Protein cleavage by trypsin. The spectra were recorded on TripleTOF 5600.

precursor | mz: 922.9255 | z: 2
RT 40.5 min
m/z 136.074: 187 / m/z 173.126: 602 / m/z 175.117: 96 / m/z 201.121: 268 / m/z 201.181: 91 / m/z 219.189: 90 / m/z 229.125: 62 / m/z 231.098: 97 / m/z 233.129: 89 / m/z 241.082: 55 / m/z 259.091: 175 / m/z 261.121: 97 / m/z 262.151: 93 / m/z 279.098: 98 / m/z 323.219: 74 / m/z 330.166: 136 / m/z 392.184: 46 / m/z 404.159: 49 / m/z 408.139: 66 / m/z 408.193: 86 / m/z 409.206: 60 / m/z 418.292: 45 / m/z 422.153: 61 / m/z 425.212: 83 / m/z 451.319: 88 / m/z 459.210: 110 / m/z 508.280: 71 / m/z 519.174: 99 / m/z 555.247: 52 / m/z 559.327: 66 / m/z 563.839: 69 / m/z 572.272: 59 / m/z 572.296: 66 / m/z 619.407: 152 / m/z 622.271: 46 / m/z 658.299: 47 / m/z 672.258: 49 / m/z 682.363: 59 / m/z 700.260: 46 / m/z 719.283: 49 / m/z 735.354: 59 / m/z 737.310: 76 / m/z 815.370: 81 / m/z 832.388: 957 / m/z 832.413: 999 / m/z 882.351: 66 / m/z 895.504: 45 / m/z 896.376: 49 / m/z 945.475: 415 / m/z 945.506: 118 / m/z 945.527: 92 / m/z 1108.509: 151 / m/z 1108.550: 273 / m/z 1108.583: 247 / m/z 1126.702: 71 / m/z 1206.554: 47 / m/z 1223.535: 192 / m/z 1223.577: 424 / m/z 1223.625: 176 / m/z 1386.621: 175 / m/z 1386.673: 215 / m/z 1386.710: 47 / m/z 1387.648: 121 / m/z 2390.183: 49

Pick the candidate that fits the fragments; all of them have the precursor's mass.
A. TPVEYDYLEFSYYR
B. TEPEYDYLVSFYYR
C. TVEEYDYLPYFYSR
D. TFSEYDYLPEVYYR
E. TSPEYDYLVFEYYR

It's C: TVEEYDYLPYFYSR.

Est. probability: 99%
Assignments: imm Y at 136.074 | a2 at 173.126 | y1 at 175.117 | b2 at 201.121 | internal-EE-CO at 231.098 | internal-PY-CO at 233.129 | internal-EE-H2O at 241.082 | internal-EE at 259.091 | internal-PY at 261.121 | y2 at 262.151 | internal-YD at 279.098 | b3 at 330.166 | internal-DYL at 392.184 | internal-EYD at 408.139 | y3-NH3 at 408.193 | internal-EEY at 422.153 | y3 at 425.212 | b4 at 459.210 | y4-NH3 at 555.247 | y4 at 572.272 | b5 at 622.271 | b6-H2O at 719.283 | y5 at 735.354 | b6 at 737.310 | y6-NH3 at 815.370 | y6 at 832.388 | b7-H2O at 882.351 | y7 at 945.475 | y8 at 1108.550 | y9-NH3 at 1206.554 | y9 at 1223.577 | y10 at 1386.621